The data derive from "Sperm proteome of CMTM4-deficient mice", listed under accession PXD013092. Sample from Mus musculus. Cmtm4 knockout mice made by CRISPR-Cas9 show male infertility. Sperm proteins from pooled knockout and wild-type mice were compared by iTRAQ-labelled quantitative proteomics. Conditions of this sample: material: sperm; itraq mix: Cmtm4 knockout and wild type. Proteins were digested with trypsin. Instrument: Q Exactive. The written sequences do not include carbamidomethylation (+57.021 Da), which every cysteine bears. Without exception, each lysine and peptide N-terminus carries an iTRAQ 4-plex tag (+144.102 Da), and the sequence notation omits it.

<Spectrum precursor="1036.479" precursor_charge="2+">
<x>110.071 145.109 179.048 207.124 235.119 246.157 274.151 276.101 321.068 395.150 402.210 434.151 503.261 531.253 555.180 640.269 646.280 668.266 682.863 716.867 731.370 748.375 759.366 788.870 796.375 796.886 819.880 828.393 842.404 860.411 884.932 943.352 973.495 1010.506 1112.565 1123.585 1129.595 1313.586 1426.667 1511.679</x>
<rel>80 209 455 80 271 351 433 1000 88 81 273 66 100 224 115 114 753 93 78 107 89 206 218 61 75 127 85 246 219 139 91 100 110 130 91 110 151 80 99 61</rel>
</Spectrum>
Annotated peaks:
179.048 → y1 +C
276.101 → y2 +P
943.352 → y7
1313.586 → y10 +TLR
1426.667 → y11 +L
274.151 → b1 +E
402.210 → b2 +Q
531.253 → b3 +E
646.280 → b4 +D
759.366 → b5 +L
860.411 → b6 +T
973.495 → b7 +L
1129.595 → b8 +R
1112.565 → b8-NH3
246.157 → a1
503.261 → a3
731.370 → a5
207.124 → internal PH-CO
235.119 → internal PH
321.068 → internal CC
395.150 → internal PHC
434.151 → internal CCL
555.180 → internal PHCC
668.266 → internal PHCCL
110.071 → imm H
145.109 → intact tag
Candidates, best first:
1. EQEDLTLRPHCCLPC (near certain)
Intensity explained: 77%
Backbone bonds with an ion: 10 of 14
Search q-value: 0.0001
Precursor neutral mass: 2070.943 Da